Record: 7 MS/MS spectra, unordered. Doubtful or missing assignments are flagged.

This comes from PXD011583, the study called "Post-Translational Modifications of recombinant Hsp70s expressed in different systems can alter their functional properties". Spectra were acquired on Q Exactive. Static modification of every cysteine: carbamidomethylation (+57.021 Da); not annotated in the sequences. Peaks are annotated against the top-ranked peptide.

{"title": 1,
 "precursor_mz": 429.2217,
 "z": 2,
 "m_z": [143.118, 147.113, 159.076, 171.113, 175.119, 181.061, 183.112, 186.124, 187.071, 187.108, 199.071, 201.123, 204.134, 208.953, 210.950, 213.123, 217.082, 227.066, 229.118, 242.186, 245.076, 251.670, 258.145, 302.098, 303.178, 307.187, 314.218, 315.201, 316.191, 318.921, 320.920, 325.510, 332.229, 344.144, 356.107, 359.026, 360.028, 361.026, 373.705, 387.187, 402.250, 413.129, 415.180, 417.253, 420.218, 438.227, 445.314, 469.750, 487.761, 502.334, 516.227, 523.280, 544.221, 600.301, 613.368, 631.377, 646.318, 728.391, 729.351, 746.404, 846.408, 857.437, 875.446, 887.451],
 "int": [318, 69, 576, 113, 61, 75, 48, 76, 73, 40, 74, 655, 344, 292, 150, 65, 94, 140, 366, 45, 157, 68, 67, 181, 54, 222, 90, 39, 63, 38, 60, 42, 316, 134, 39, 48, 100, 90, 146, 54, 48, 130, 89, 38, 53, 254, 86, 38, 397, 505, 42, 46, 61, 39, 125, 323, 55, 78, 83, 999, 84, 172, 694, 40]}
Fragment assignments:
- y1+, 147.113
- y2+, 204.134
- y3+, 332.229
- y4+, 445.314
- y5+, 502.334
- y5++, 251.670
- y6+, 631.377
- y6++, 316.191
- y7+, 746.404
- y7++, 373.705
- b2+, 227.066
- b3+, 356.107
- b4+, 413.129
- y2-H2O+, 186.124
- y2-NH3+, 187.108
- y3-H2O+, 314.218
- y3-NH3+, 315.201
- y6-H2O+, 613.368
- y6-H2O++, 307.187
- y7-H2O+, 728.391
- a2+, 199.071
- precursor-H2O++, 420.218
- precursor+, 857.437
- int(DEG), 302.098
- int(DEGL), 415.180
Top candidate: [-18.0106]-EDEGLKGK (0.99)
Chemical formula: C36H60N10O14
Theoretical neutral mass: 856.4290 Da
Order not shown by the fragments: none

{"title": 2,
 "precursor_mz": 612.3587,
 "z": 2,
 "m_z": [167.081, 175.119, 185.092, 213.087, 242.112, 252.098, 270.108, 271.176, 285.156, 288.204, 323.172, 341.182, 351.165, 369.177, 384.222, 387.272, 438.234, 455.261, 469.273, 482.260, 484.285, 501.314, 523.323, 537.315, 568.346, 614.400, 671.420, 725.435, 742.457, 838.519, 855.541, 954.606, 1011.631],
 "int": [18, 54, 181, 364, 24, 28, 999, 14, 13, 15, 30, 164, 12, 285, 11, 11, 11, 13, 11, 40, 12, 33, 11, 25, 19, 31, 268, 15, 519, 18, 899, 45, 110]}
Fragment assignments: -
Top candidate: no reliable match

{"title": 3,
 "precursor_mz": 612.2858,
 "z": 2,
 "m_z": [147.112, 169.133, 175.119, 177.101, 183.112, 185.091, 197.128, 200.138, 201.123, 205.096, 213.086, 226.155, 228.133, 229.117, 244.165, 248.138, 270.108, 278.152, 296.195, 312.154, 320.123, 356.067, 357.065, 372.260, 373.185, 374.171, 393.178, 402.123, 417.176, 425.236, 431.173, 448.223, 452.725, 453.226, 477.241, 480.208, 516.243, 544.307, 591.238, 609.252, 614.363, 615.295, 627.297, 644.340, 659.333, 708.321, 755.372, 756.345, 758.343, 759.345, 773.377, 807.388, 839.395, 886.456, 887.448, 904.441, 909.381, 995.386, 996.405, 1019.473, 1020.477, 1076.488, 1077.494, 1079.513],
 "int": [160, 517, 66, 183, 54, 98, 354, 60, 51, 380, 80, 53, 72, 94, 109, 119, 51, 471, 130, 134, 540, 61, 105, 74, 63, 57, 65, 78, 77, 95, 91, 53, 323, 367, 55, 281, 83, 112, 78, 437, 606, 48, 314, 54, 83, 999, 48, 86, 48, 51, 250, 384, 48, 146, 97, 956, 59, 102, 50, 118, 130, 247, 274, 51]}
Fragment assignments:
- y1+, 147.112
- y2+, 278.152
- y3+, 393.178
- y4+, 480.208
- y5+, 609.252
- y6+, 708.321
- y7+, 807.388
- y8+, 904.441
- y8++, 452.725
- y9+, 1019.473
- y10+, 1076.488
- b2+, 205.096
- b3+, 320.123
- b4+, 417.176
- b5+, 516.243
- y5-H2O+, 591.238
- a2+, 177.101
- int(PV-CO), 169.133
- int(DP-CO), 185.091
- int(PV), 197.128
- int(VQ[+0.9840]-CO), 201.123
- int(DP), 213.086
- int(VQ[+0.9840]), 229.117
- int(GDP), 270.108
- int(PVV), 296.195
- int(DPV), 312.154
- int(PVVQ[+0.9840]), 425.236
- int(VQ[+0.9840]SD), 431.173
- int(PVVQ[+0.9840]SD), 627.297
- y8++ M+1, 453.226
- y9+ M+1, 1020.477
- y10+ M+1, 1077.494
Top candidate: FGDPVVQ[+0.9840]SDMK (0.99)
Chemical formula: C53H82N12O19S
Theoretical neutral mass: 1222.5540 Da
Order not shown by the fragments: none

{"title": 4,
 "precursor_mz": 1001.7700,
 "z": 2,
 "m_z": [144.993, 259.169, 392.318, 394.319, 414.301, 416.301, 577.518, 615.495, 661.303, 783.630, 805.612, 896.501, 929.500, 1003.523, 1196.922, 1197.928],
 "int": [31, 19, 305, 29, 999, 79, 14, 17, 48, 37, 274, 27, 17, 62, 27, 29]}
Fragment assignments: -
Top candidate: unassigned

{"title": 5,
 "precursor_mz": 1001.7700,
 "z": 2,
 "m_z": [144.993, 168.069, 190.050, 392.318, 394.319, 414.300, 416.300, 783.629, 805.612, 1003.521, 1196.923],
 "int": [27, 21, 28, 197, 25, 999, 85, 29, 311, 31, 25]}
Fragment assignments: -
Top candidate: unidentified

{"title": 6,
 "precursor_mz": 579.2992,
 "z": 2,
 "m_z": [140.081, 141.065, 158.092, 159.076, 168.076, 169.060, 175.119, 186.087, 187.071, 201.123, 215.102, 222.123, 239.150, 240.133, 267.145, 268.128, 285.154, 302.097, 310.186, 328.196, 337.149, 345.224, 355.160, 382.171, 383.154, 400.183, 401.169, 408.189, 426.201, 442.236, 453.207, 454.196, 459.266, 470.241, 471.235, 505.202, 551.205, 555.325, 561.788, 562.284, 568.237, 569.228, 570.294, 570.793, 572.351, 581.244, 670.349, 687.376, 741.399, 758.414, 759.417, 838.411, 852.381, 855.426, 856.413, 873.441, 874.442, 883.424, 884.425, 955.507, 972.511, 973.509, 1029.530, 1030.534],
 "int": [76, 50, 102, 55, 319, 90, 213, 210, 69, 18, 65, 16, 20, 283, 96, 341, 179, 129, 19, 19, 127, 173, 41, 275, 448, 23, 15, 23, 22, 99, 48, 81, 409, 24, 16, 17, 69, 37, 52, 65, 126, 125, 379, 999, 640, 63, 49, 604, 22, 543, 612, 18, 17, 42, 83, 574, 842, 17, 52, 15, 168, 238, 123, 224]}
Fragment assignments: -
Top candidate: unassigned

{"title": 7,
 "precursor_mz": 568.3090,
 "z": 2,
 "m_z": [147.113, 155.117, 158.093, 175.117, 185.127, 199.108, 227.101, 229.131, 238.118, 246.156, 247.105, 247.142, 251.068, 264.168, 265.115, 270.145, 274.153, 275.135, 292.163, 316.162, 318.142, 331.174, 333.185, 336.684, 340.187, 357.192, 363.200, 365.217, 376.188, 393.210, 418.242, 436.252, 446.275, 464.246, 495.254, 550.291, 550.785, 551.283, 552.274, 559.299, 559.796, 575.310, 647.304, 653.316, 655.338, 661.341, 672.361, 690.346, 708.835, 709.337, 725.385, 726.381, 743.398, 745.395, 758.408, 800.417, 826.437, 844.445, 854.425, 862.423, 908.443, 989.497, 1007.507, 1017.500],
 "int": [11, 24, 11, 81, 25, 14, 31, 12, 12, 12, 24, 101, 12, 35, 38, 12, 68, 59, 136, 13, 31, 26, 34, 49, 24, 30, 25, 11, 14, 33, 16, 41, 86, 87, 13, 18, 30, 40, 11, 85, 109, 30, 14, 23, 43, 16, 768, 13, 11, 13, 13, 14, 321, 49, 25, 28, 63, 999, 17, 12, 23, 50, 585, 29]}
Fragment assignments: -
Top candidate: none found